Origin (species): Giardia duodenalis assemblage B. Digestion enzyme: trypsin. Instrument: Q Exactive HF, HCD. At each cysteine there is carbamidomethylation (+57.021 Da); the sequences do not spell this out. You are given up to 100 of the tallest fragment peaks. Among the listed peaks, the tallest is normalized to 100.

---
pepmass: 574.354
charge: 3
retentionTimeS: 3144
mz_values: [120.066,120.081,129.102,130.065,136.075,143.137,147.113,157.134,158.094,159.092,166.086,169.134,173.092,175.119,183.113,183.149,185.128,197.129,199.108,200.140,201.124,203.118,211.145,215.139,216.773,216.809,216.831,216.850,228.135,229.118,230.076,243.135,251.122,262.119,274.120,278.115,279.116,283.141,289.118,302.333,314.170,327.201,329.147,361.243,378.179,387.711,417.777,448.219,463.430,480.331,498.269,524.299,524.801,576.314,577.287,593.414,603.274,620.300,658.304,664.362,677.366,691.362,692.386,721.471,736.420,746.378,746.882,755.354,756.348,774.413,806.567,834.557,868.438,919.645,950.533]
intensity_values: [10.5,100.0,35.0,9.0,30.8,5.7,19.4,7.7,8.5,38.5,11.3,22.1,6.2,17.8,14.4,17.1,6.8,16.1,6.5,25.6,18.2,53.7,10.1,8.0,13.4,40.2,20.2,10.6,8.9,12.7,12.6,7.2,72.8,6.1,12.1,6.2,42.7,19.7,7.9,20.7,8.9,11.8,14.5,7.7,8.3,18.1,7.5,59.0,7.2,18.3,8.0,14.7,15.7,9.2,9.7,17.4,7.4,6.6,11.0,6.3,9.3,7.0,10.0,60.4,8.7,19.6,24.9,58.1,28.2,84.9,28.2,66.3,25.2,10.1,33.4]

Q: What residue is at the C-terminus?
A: F, phenylalanine.

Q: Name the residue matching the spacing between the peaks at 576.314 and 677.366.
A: The step is 101.052; threonine (T) has residue mass 101.048 and matches it.

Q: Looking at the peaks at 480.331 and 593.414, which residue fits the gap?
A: Measured gap 113.083 versus residue mass 113.084: a match to leucine or isoleucine (L/I).

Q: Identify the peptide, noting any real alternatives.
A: {"RPLILQLIPTKPGQF": "99%"}

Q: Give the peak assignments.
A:
120.081 imm F
166.086 y1
175.119 b3-H2O++
283.141 int. PGQ
327.201 int. PTK
361.243 b6++
387.711 y7++
417.777 b7++
448.219 y4
480.331 b4
576.314 y5
593.414 b5
677.366 y6
721.471 b6
774.413 y7
806.567 a7
834.557 b7